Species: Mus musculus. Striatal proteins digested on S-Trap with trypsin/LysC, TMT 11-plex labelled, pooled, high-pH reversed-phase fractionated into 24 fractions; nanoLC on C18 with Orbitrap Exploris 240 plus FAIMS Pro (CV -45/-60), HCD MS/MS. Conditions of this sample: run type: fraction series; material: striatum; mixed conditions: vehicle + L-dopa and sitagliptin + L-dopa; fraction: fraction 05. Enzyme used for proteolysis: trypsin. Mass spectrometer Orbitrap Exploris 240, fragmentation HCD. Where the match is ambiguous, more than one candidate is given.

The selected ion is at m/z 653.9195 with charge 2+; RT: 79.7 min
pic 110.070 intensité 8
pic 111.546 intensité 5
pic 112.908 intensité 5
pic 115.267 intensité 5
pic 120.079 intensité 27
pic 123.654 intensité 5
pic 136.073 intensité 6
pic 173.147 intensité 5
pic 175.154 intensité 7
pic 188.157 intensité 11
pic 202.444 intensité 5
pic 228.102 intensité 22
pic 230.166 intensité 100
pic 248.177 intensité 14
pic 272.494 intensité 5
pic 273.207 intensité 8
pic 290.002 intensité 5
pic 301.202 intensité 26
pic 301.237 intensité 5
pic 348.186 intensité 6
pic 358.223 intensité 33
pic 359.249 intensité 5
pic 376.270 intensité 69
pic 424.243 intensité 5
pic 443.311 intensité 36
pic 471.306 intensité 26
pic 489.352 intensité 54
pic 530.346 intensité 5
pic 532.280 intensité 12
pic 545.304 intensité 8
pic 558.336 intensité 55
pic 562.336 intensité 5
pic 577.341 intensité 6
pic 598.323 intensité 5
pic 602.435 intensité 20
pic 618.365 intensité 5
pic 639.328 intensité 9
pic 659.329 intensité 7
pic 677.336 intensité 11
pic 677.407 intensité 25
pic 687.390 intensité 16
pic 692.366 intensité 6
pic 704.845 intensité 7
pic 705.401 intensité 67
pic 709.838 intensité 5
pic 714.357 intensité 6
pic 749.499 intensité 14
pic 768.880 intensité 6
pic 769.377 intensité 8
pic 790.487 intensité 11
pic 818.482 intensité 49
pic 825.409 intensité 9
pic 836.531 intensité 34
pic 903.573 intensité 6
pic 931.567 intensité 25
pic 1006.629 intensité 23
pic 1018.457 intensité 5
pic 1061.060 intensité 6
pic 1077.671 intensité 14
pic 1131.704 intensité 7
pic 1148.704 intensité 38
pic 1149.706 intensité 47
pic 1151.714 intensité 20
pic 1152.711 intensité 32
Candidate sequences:
  (tmt)-AGISFIIK(tmt)	confident, 99%
PTMs: a TMT 6/10/11-plex tag on the N-terminus and a TMT 6/10/11-plex tag on K8
Precursor error: -13.9 ppm
Cleavages seen: 7 of 7
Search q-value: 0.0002
Source protein: General transcription factor II-I (Gtf2i, Q9ESZ8)
Position in protein: 178-185
Species: Mus musculus
Measured neutral mass: 1305.824 Da
Residues the ladder does not order: none
Annotation:
imm(F) 120.079
cleaved tag 230.166
a1 273.207
b1 301.202
ISF internal 348.186
b2 358.223
y1 376.270
a3 443.311
b3 471.306
y2 489.352
b4 558.336
y3 602.435
a5 677.407
b5-H2O 687.390
b5 705.401
y4 749.499
a6 790.487
b6 818.482
y5 836.531
a7 903.573
b7 931.567
y7 1006.629